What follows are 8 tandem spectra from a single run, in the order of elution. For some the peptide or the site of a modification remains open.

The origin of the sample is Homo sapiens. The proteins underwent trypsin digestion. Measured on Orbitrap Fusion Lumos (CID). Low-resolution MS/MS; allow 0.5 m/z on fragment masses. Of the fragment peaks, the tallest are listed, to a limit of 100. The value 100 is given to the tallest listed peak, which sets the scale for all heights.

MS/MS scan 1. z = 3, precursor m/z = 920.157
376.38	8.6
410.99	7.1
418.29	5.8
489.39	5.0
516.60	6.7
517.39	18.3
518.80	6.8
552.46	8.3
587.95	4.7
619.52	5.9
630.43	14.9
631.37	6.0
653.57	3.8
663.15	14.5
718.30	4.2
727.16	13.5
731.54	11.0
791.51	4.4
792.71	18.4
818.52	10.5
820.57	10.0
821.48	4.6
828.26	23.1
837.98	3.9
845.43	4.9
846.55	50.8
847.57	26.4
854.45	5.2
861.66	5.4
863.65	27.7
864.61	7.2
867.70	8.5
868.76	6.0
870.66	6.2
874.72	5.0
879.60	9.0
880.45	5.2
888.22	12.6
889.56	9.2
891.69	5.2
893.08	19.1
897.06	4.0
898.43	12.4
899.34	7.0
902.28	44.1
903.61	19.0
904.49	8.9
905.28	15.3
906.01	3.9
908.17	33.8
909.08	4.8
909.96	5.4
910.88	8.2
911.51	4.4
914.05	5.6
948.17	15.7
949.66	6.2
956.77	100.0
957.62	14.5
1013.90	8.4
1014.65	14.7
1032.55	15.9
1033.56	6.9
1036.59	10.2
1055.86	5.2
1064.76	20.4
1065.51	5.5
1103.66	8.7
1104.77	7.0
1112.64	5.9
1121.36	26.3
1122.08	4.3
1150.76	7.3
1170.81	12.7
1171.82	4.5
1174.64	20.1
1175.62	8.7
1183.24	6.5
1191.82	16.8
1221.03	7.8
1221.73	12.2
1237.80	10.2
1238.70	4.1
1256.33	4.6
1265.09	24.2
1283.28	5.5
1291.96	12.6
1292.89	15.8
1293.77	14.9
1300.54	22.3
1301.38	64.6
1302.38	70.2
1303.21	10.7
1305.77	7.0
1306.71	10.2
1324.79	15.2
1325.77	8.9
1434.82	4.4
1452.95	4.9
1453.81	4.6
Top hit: [TMT6plex]-STVLTN[Deamidated]GEAAMQSSNSESK[TMT6plex]K[TMT6plex] with an M+1 precursor
Reliability: 0.90
Molecular formula: C106[13C]12H200N27[15N]3O42S
Theoretical neutral mass: 2756.4471 Da
Protein match: ATP-dependent RNA helicase DDX18 (DDX18, Q9NVP1)
Residues whose order the peaks leave open: S1-T2, S18-K19
Assigned peaks: 376.38 = y1 | 418.29 = b2 | 489.39 = a3 | 517.39 = b3 | 552.46 = y11³⁺ or b9²⁺ | 587.95 = b10²⁺ | 630.43 = b4 | 631.37 = b4 iso1 | 653.57 = b11²⁺ | 663.15 = y8²⁺ | 727.16 = y9²⁺ | 731.54 = b5 | 792.71 = y10²⁺ | 818.52 = a6 | 820.57 = y3 | 821.48 = y3 iso1 | 828.26 = y11²⁺ | 846.55 = b6 | 847.57 = b6 iso1 | 861.66 = b15²⁺ | 863.65 = y12²⁺ | 903.61 = b7 | 904.49 = b7 iso1 | 905.28 = b16²⁺ | 949.66 = y4 | 956.77 = y14²⁺ | 1032.55 = b8 | 1033.56 = b8 iso1 | 1036.59 = y5 | 1064.76 = y16²⁺ | 1103.66 = b9 | 1104.77 = b9 iso1 | 1121.36 = y17²⁺ | 1150.76 = y6 | 1170.81 = y18²⁺ | 1174.64 = b10 | 1175.62 = b10 iso1 | 1191.82 = b19²⁺ | 1237.80 = y7 | 1238.70 = y7 iso1 | 1305.77 = b11 | 1324.79 = y8 | 1325.77 = y8 iso1 | 1434.82 = y9-H2O | 1452.95 = y9 | 1453.81 = y9 iso1

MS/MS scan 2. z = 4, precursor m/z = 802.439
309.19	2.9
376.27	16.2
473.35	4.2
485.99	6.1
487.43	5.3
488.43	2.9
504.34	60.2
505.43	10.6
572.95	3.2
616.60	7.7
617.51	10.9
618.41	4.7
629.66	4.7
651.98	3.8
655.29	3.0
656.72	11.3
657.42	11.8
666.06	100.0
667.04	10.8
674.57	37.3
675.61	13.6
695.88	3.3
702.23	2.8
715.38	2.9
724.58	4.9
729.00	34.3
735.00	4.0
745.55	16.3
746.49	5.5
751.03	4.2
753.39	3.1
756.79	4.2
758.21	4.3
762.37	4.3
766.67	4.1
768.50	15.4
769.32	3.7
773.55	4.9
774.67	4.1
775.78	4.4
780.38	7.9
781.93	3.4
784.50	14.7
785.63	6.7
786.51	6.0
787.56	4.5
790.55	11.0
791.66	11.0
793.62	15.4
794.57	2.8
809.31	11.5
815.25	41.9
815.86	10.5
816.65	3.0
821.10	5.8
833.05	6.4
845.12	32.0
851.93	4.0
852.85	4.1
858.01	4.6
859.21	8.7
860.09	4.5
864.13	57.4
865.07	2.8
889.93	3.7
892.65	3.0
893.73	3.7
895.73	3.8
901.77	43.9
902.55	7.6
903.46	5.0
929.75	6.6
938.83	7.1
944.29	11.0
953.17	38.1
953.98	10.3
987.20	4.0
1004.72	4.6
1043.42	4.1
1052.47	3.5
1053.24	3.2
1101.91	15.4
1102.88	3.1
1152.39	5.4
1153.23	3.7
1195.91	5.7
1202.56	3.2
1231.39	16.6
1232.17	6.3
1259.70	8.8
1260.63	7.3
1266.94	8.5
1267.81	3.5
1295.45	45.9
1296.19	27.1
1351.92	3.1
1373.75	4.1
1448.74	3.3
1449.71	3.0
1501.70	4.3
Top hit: [TMT6plex]-RQDDLISSSVPSTTSTPTVTSAAGLQK[TMT6plex] with an M+1 precursor
Reliability: 0.99
Molecular formula: C130[13C]8H235N35[15N]2O49
Theoretical neutral mass: 3204.7243 Da
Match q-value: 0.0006
Protein match: Protein phosphatase 1 regulatory subunit 12A (PPP1R12A, O14974)
Residues whose order the peaks leave open: R1-V10, P11-T14, S15-T16, P17-V19, T20-A22
Assigned peaks: 376.27 = y1 | 504.34 = y2 | 505.43 = y2 iso1 | 617.51 = y3 | 618.41 = y3 iso1 | 657.42 = y4-NH3 | 666.06 = b10²⁺ | 674.57 = y4 | 675.61 = y4 iso1 | 745.55 = y5 or y13²⁺ | 859.21 = b14²⁺ | 953.17 = b16²⁺ | 1004.72 = y8 | 1101.91 = b19²⁺ | 1231.39 = b22²⁺ | 1266.94 = b23²⁺ | 1295.45 = b24²⁺ | 1351.92 = b25²⁺

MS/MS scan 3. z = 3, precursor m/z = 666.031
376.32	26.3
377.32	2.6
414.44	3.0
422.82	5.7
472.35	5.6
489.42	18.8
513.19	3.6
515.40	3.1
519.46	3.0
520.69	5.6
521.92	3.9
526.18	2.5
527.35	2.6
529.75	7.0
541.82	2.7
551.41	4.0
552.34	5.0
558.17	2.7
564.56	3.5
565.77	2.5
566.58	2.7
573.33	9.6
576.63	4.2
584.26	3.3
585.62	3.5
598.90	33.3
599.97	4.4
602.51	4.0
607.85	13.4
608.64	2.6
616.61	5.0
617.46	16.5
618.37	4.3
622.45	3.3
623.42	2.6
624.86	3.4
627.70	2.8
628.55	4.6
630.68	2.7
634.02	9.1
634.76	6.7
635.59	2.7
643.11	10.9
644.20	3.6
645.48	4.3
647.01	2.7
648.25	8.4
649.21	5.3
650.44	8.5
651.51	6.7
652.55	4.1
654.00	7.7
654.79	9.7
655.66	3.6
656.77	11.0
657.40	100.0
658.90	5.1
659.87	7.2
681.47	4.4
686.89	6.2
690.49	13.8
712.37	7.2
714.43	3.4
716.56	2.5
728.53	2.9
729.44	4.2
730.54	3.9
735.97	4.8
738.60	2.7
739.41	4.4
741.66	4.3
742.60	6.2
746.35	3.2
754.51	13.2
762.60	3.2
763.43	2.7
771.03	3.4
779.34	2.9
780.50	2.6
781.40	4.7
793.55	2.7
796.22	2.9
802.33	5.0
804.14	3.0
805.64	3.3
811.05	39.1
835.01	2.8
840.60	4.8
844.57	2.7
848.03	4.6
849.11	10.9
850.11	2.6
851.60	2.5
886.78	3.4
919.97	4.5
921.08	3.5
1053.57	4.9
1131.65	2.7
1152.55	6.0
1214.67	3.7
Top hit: NANPEWNQVVNLQIK[TMT6plex]
Reliability: 0.99
Molecular formula: C86[13C]4H143N24[15N]O26
Theoretical neutral mass: 1995.0741 Da
Protein match: Myoferlin (MYOF, Q9NZM1)
Residues whose order the peaks leave open: N1-N3, P4-E5, N7-V9
Assigned peaks: 376.32 = y1 | 377.32 = y1 iso1 | 489.42 = y2 | 526.18 = b5 | 617.46 = y3 | 618.37 = y3 iso1 | 634.02 = b11²⁺ | 643.11 = y9²⁺ | 690.49 = b12²⁺ | 712.37 = b6 | 754.51 = b13²⁺ | 811.05 = b14²⁺ | 844.57 = y5 | 849.11 = y12²⁺ | 1053.57 = b9 | 1152.55 = b10

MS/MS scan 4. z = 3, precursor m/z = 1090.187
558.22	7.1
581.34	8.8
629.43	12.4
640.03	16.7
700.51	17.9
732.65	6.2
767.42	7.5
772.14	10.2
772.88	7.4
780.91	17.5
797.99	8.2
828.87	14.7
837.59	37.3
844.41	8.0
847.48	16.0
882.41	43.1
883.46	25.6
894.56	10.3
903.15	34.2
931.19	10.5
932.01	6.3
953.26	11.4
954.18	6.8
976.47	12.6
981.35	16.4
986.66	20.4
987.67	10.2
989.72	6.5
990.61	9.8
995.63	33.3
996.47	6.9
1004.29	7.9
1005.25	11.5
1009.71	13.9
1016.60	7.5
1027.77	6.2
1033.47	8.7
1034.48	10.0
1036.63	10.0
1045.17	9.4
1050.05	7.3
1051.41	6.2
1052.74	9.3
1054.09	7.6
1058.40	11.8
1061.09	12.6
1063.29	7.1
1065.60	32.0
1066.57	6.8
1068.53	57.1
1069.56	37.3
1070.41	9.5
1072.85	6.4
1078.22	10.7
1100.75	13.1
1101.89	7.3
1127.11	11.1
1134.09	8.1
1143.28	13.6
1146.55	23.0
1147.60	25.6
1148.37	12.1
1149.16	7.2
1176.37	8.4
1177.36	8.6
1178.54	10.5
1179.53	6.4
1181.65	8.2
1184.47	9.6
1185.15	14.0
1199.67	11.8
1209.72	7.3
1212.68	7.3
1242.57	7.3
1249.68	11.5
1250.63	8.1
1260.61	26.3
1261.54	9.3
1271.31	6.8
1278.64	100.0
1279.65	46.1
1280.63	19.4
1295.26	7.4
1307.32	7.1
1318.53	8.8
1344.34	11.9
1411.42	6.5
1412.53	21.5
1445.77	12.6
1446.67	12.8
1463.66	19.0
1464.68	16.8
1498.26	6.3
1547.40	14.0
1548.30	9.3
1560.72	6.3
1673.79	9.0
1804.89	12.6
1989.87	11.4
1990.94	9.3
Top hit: [TMT6plex]-EAQAAM[Oxidation]EGLNGQDLMGQPISVDWC[Carbamidomethyl]FVR with an M+1 precursor
Reliability: 0.99
Molecular formula: C137[13C]4H220N37[15N]O45S3
Theoretical neutral mass: 3266.5361 Da
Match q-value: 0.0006
Protein match: RNA-binding protein 8A (RBM8A, Q9Y5S9)
Residues whose order the peaks leave open: E1-Q3, L9-N10, G11-Q12, G16-Q17, C24-V26
Assigned peaks: 558.22 = b3 | 581.34 = y4 | 629.43 = b4 | 640.03 = y10²⁺ | 700.51 = b5 | 732.65 = y12²⁺ | 767.42 = y5 | 780.91 = b13²⁺ | 797.99 = y13²⁺ | 837.59 = b14²⁺ | 847.48 = b6 | 882.41 = y6 | 883.46 = y6 iso1 | 903.15 = b15²⁺ | 976.47 = b7 | 981.35 = y7 | 986.66 = b17-H2O²⁺ | 995.63 = b17²⁺ | 1016.60 = b8-NH3 | 1033.47 = b8 | 1051.41 = y8-NH3 | 1068.53 = y8 | 1069.56 = y8 iso1 | 1100.75 = b19²⁺ | 1146.55 = b9 or y20²⁺ | 1181.65 = y9 | 1260.61 = b10 | 1261.54 = b10 iso1 | 1278.64 = y10 | 1279.65 = y10 iso1 | 1344.34 = b23²⁺ | 1445.77 = b12 | 1463.66 = y12 | 1464.68 = y12 iso1 | 1547.40 = b26²⁺ | 1560.72 = b13 | 1673.79 = b14 | 1804.89 = b15 | 1989.87 = b17 | 1990.94 = b17 iso1

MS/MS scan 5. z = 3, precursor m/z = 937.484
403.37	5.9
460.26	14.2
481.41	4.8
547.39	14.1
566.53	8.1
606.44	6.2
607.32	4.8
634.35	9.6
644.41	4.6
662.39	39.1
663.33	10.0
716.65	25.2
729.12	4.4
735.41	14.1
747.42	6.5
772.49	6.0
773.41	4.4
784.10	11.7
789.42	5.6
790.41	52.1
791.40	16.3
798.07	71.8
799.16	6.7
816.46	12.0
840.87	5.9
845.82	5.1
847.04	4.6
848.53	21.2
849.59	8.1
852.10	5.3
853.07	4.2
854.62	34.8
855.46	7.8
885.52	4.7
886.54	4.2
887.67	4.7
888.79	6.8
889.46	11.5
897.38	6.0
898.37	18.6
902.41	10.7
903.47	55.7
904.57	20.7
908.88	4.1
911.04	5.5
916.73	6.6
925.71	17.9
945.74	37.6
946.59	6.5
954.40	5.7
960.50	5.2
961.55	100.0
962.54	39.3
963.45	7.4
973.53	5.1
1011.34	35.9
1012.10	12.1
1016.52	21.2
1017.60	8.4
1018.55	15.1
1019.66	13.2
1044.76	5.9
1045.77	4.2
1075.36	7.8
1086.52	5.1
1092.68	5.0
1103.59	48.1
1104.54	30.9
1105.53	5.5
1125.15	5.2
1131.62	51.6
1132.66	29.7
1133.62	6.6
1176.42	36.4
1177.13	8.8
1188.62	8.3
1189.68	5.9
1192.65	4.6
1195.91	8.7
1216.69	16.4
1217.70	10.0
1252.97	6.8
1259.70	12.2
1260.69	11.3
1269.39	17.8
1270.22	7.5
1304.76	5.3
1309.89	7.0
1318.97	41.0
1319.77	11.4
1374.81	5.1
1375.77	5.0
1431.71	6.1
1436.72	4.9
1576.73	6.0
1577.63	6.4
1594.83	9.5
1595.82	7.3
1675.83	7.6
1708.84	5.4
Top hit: [TMT6plex]-N[Deamidated]DFQLIGIQDGYLSLLQDSGEVR
Reliability: 0.80
Other candidates: [TMT6plex]-NDFQ[Deamidated]LIGIQDGYLSLLQDSGEVR (0.15)
Protein match: Eukaryotic translation initiation factor 5A-1 (EIF5A, P63241)
Assigned peaks (first sequence): 403.37 = y3 | 460.26 = y4 or b2 | 547.39 = y5 | 566.53 = b8²⁺ | 644.41 = y6-H2O | 662.39 = y6 | 663.33 = y6 iso1 | 716.65 = b11²⁺ | 735.41 = b4 | 790.41 = y7 | 791.40 = y7 iso1 | 798.07 = b12²⁺ | 848.53 = b5 | 849.59 = b5 iso1 | 854.62 = b13²⁺ | 885.52 = y8-H2O | 898.37 = b14²⁺ | 903.47 = y8 | 904.57 = y8 iso1 | 925.71 = y17²⁺ | 945.74 = b15-H2O²⁺ | 961.55 = b6 | 962.54 = b6 iso1 | 1011.34 = b16²⁺ | 1016.52 = y9 | 1017.60 = y9 iso1 | 1018.55 = b7 | 1086.52 = y10-NH3 | 1103.59 = y10 | 1104.54 = y10 iso1 | 1131.62 = b8 | 1176.42 = y21²⁺ or b19²⁺ | 1195.91 = b20-H2O²⁺ | 1216.69 = y11 | 1217.70 = y11 iso1 | 1259.70 = b9 | 1260.69 = b9 iso1 | 1269.39 = b21²⁺ | 1318.97 = b22²⁺ | 1374.81 = b10 | 1375.77 = b10 iso1 | 1431.71 = b11 | 1436.72 = y13 | 1594.83 = b12 | 1595.82 = b12 iso1

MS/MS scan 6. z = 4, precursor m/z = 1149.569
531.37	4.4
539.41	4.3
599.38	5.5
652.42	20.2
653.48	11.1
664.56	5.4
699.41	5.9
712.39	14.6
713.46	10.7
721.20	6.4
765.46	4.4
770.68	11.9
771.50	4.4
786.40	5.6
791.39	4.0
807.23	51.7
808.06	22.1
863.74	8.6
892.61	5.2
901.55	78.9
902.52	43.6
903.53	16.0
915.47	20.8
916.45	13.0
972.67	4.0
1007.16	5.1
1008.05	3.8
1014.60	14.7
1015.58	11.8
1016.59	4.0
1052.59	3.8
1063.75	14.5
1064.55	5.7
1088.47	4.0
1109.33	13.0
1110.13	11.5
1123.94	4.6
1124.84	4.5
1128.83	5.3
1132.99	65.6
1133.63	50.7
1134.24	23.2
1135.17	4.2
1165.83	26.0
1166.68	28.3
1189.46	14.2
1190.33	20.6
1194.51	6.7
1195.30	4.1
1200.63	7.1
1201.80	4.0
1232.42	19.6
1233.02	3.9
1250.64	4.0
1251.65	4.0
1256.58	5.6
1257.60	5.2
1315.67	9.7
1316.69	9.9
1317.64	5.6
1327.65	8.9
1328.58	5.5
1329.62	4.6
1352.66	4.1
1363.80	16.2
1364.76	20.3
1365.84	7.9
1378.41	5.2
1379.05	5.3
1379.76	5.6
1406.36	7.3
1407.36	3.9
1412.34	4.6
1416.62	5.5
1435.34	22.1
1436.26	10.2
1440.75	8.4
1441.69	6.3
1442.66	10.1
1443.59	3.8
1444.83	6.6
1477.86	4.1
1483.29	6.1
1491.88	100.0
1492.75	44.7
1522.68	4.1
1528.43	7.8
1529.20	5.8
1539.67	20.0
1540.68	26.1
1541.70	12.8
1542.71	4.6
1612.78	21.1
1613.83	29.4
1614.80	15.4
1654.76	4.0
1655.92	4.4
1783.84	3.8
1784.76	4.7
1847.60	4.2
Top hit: [TMT6plex]-DEGPASEPDEALVDEC[Carbamidomethyl]C[Carbamidomethyl]LLPSQ[Deamidated]LLIPSLDWLPASDGLVSR with an M+1 precursor
Reliability: 0.50
Other candidates: [TMT6plex]-DEGPASEPDEALVDEC[Carbamidomethyl]C[Carbamidomethyl]LLPSQLLIPSLDWLPASDGLVSR with an M+2 precursor (0.40)
Protein match: Mediator of RNA polymerase II transcription subunit 16 (MED16, Q9Y2X0)
Assigned peaks (first sequence): 699.41 = b5 | 807.23 = y15²⁺ | 863.74 = y16²⁺ | 901.55 = y9 | 902.52 = y9 iso1 | 915.47 = b7 | 916.45 = b7 iso1 | 1014.60 = y10 | 1015.58 = y10 iso1 | 1132.99 = y21²⁺ | 1200.63 = y11 | 1201.80 = y11 iso1 | 1256.58 = b10 | 1315.67 = y12 | 1316.69 = y12 iso1 | 1327.65 = b11 | 1328.58 = b11 iso1 | 1406.36 = y25²⁺ | 1435.34 = b24²⁺ | 1440.75 = b12 | 1441.69 = b12 iso1 | 1491.88 = b25²⁺ | 1528.43 = y27²⁺ | 1539.67 = b13 | 1540.68 = b26²⁺ | 1612.78 = y15 | 1654.76 = b14 | 1655.92 = b14 iso1 | 1783.84 = b15 | 1784.76 = b15 iso1 | 1847.60 = b31²⁺

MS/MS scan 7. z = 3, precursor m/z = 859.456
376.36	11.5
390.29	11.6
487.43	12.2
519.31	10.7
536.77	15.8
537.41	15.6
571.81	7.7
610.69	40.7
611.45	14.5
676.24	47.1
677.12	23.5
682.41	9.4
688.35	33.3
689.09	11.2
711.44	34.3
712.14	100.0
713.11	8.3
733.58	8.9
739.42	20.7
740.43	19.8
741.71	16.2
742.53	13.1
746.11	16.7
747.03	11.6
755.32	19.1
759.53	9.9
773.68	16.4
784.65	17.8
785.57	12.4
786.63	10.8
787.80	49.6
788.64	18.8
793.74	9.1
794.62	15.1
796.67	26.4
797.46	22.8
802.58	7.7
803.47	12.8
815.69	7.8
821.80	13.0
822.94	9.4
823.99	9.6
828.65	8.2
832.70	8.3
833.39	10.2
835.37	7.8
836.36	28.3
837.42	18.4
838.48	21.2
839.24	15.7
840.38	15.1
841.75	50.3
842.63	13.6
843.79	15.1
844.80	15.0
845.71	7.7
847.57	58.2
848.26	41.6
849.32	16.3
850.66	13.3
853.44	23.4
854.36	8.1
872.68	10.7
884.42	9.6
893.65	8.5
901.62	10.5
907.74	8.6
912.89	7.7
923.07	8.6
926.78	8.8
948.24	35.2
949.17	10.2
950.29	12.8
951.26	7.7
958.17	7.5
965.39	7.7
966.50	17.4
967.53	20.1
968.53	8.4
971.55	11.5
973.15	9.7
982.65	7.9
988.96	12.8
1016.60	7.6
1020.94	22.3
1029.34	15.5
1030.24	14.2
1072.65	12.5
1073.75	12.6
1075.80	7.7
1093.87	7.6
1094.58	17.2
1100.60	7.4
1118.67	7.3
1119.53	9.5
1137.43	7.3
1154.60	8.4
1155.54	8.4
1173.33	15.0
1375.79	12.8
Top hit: [TMT6plex]-SLLGPYLVFMASTINGYEGTGR with an M+1 precursor
Reliability: 0.70
Other candidates: [TMT6plex]-SLLGPYLVFMASTIN[Deamidated]GYEGTGR (0.20)
Protein match: RNA cytidine acetyltransferase (NAT10, Q9H0A0)
Assigned peaks (first sequence): 390.29 = y4 | 519.31 = y5 | 610.69 = b9²⁺ | 682.41 = y6 | 711.44 = b11²⁺ | 739.42 = y7 | 835.37 = y8-H2O | 836.36 = y8-NH3 | 837.42 = y8-NH3 iso1 | 853.44 = y8 | 854.36 = y8 iso1 | 966.50 = y9 | 1029.34 = b17²⁺ | 1072.65 = b8 | 1073.75 = y20²⁺ | 1093.87 = b18²⁺ | 1154.60 = y11

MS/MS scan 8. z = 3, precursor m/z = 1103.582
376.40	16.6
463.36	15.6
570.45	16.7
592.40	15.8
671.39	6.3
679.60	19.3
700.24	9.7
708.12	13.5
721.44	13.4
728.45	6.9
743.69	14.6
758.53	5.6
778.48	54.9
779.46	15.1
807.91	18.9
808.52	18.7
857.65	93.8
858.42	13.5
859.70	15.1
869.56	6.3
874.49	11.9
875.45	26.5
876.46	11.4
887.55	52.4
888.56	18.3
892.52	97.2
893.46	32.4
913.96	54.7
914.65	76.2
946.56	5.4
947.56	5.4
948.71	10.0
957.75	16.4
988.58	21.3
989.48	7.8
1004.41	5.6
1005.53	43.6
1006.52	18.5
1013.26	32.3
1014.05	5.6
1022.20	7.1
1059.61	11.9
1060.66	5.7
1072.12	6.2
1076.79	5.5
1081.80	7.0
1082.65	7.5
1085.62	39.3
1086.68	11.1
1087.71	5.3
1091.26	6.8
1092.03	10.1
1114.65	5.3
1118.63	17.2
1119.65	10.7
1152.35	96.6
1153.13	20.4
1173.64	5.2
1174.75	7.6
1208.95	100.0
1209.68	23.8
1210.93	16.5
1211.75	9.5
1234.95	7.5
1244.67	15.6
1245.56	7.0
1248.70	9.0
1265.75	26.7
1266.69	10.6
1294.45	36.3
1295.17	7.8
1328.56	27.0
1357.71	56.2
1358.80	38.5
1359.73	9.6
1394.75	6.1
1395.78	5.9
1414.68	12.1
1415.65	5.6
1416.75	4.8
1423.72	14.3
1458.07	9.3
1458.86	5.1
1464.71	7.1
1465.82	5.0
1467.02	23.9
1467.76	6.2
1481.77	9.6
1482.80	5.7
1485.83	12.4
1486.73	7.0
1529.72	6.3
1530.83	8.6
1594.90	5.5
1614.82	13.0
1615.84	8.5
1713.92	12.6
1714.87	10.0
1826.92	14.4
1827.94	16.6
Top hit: [TMT6plex]-QLVTSEPEMIGAEVISEFLINGEESK[TMT6plex] with an M+1 precursor
Reliability: 0.90
Other candidates: [TMT6plex]-QLVTSEPEMIGAEVISEFLIN[Deamidated]GEESK[TMT6plex] (0.10)
Molecular formula: C140[13C]8H241N31[15N]2O49S
Theoretical neutral mass: 3306.7311 Da
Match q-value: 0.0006
Protein match: Trafficking protein particle complex subunit 8 (TRAPPC8, Q9Y2L5)
Residues whose order the peaks leave open: Q1-V3, P7-M9
Assigned peaks (first sequence): 376.40 = y1 | 463.36 = y2 | 570.45 = b3 | 592.40 = y3 | 671.39 = b4 | 679.60 = b10²⁺ | 708.12 = b11²⁺ | 721.44 = y4 | 758.53 = b5 | 778.48 = y5 | 779.46 = y5 iso1 | 807.91 = b13²⁺ | 857.65 = b14²⁺ | 869.56 = b6-H2O | 874.49 = y6-H2O | 875.45 = y6-NH3 | 876.46 = y6-NH3 iso1 | 887.55 = b6 | 888.56 = b6 iso1 | 892.52 = y6 | 893.46 = y6 iso1 | 913.96 = b15²⁺ | 948.71 = b16-H2O²⁺ | 957.75 = b16²⁺ | 988.58 = y7-NH3 | 989.48 = y7-NH3 iso1 | 1005.53 = y7 | 1006.52 = y7 iso1 | 1013.26 = b17-H2O²⁺ | 1022.20 = b17²⁺ | 1085.62 = a8 | 1118.63 = y8 | 1119.65 = y8 iso1 | 1152.35 = b19²⁺ | 1208.95 = b20²⁺ | 1244.67 = b9 | 1245.56 = b9 iso1 | 1248.70 = y9-NH3 | 1265.75 = y9 | 1266.69 = y9 iso1 | 1294.45 = b22²⁺ | 1357.71 = b10 | 1394.75 = y10 | 1395.78 = y10 iso1 | 1423.72 = b24²⁺ | 1464.71 = y11-NH3 | 1465.82 = y11-NH3 iso1 | 1467.02 = b25²⁺ or y25-H2O²⁺ | 1481.77 = y11 | 1482.80 = y11 iso1 | 1485.83 = b12 | 1486.73 = b12 iso1 | 1594.90 = y12 | 1614.82 = b13 | 1615.84 = b13 iso1 | 1713.92 = b14 | 1714.87 = b14 iso1 | 1826.92 = b15 | 1827.94 = b15 iso1